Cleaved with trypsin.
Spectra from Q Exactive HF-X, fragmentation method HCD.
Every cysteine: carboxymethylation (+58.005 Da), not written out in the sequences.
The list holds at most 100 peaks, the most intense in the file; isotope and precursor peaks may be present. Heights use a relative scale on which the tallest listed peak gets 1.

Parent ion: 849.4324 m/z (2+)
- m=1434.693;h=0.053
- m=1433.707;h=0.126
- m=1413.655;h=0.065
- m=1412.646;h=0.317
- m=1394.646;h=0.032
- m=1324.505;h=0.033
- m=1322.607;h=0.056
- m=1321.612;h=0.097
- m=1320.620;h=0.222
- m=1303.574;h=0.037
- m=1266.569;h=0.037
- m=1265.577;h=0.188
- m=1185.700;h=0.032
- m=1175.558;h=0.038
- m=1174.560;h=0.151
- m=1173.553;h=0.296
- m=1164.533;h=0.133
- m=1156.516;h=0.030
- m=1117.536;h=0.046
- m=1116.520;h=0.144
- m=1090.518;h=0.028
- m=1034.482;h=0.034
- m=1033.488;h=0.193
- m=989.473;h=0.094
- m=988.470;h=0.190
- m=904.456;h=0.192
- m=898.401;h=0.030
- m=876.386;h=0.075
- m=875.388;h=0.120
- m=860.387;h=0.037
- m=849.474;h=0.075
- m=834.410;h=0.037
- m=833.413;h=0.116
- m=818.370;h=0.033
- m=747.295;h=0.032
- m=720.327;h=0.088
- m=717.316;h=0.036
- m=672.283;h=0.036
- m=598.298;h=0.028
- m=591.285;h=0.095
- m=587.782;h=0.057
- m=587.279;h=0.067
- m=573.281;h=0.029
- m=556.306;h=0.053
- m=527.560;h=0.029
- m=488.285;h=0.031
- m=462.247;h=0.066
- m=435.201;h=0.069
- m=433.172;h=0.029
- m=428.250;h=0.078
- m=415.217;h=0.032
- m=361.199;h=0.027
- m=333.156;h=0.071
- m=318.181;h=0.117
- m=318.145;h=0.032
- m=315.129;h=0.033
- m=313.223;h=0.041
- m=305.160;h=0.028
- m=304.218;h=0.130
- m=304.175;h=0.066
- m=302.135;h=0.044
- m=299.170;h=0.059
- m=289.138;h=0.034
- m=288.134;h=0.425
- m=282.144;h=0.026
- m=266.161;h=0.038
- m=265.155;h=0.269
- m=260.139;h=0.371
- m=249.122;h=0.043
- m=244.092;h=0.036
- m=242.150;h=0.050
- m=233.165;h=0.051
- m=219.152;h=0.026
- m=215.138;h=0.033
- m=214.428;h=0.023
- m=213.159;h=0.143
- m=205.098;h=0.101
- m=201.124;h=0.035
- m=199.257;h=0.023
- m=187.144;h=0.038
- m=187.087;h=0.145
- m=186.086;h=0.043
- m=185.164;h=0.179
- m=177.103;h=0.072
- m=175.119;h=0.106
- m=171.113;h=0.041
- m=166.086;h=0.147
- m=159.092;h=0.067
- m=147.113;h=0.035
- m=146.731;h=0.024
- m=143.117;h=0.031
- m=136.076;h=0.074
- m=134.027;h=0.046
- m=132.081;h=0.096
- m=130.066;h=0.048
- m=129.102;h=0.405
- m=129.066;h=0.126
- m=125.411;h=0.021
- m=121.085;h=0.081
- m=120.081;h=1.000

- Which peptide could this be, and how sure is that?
  KLADQCTGLQGFLVF
Confidence: 99%
Competing matches: none in contention

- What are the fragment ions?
  120.081 -> imm F, 121.085 -> imm F 13C, 166.086 -> y(1)+, 265.155 -> y(2)+, 266.161 -> y(2)+ 13C, 299.170 -> int(GLQ), 313.223 -> b(3)+, 315.129 -> int(ADQ), 318.181 -> int(GFL), 333.156 -> int(QGF), 428.250 -> b(4)+, 433.172 -> int(CTGL), 556.306 -> b(5)+, 587.279 -> b(11)++, 587.782 -> b(11)++ 13C, 717.316 -> b(6)+, 818.370 -> b(7)+, 875.388 -> b(8)+, 876.386 -> b(8)+ 13C, 988.470 -> b(9)+, 989.473 -> b(9)+ 13C, 1116.520 -> b(10)+, 1156.516 -> b(11)-NH3+, 1173.553 -> b(11)+, 1174.560 -> b(11)+ 13C, 1175.558 -> b(11)+ 13C2, 1303.574 -> b(12)-NH3+, 1320.620 -> b(12)+, 1321.612 -> b(12)+ 13C, 1322.607 -> b(12)+ 13C2, 1433.707 -> b(13)+

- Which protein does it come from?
  Tubulin alpha-1A chain (Tuba1a, P68369, Mus musculus), residues 124 to 138 (not unique: other genes encoding it, 5).

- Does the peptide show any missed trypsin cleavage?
  1 altogether: after K1.

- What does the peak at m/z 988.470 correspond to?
  For m/z 988.470, the assignment is b(9)+: the first 9 residues (KLADQCTGL), charge 1+.